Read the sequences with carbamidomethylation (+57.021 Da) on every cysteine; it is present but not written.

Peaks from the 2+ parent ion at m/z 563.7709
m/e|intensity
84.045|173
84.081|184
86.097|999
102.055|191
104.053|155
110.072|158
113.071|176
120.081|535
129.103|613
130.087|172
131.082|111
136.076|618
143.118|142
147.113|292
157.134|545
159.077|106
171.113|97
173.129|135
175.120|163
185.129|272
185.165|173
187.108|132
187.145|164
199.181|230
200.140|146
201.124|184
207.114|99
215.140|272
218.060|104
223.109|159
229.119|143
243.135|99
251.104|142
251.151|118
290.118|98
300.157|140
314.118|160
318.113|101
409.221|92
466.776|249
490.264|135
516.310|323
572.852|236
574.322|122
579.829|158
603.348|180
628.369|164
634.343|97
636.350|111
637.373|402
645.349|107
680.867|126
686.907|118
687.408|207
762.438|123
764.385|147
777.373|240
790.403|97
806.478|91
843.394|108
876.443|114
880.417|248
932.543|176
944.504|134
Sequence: YSVGAMWNAK
P(correct): 55%
Next best: none of these, 45%
Observed mass: 1125.527 Da
Assignments: Imm-Y (136.076) | y1-H2O (129.103) | y1 (147.113) | y7 (777.373) | Imm-K-NH3 (84.081) | y2-NH3 (201.124) | y1-NH3 (130.087) | a2 (223.109) | Imm-M (104.053) | y2-H2O (200.140) | b2 (251.104) | y8 (876.443)

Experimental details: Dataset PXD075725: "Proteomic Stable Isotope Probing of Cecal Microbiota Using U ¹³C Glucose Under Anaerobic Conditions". Proteomic stable isotope probing was used to identify active members of mouse cecal microbiota that assimilate carbon from glucose. Cecal microbiota were incubated anaerobically in deoxygenated M9 medium with 100% U-13C glucose, and proteins were analysed by metaproteomics to measure 13C incorporation. Sample conditions: organism: mouse cecal microbiota; treatment: 100% U-13C glucose labelling; medium: deoxygenated M9 medium with 0.3 g/L sodium thioglycolate; setting: anaerobic incubation. The sample was digested using trypsin. The mass spectrometer used was Orbitrap Fusion Lumos, with HCD as the fragmentation method.